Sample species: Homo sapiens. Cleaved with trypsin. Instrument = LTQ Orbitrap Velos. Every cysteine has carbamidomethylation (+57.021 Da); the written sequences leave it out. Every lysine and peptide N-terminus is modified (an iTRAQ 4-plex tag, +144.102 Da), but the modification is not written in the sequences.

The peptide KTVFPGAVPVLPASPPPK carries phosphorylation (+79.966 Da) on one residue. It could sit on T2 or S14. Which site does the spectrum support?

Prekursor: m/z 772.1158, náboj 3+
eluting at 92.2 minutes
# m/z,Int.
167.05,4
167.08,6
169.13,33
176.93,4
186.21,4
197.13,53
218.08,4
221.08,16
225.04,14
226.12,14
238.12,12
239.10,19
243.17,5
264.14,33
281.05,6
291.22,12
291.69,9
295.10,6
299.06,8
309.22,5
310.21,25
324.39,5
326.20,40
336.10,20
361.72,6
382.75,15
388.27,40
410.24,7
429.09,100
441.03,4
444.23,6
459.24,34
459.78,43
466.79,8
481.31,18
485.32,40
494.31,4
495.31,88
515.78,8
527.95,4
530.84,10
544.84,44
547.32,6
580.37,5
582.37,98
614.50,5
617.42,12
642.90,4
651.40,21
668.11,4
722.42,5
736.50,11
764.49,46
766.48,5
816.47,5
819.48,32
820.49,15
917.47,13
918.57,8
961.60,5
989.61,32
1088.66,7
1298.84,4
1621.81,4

Assigned site S14: KTVFPGAVPVLPAS[+79.9663]PPPK. The assignment to S14 agrees with b7++ at 495.31, b8++ at 544.84 and b4 at 764.49, while the assignment to T2 does not.

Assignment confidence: 99%
Peak annotations:
| m/z | ion |
|---|---|
| 291.22 | y1 |
| 388.27 | y2 |
| 485.32 | y3 |
| 243.17 | y3++ |
| 582.37 | y4 |
| 291.69 | y4++ |
| 917.47 | y7 |
| 459.24 | y7++ |
| 515.78 | y8++ |
| 617.42 | b3 |
| 309.22 | b3++ |
| 764.49 | b4 |
| 382.75 | b4++ |
| 918.57 | b6 |
| 459.78 | b6++ |
| 989.61 | b7 |
| 495.31 | b7++ |
| 1088.66 | b8 |
| 544.84 | b8++ |
| 642.90 | b10++ |
| 651.40 | y5-H3PO4 |
| 326.20 | y5-H3PO4++ |
| 722.42 | y6-H3PO4 |
| 361.72 | y6-H3PO4++ |
| 819.48 | y7-H3PO4 |
| 410.24 | y7-H3PO4++ |
| 466.79 | y8-H3PO4++ |
| 736.50 | a4 |
| 961.60 | a7 |
| 169.13 | int VP-CO |
| 197.13 | int VP |
| 226.12 | int PGA |
| 310.21 | int PVL |
| 336.10 | int PAS[+79.9663] |
| 820.49 | y7-H3PO4 iso1 |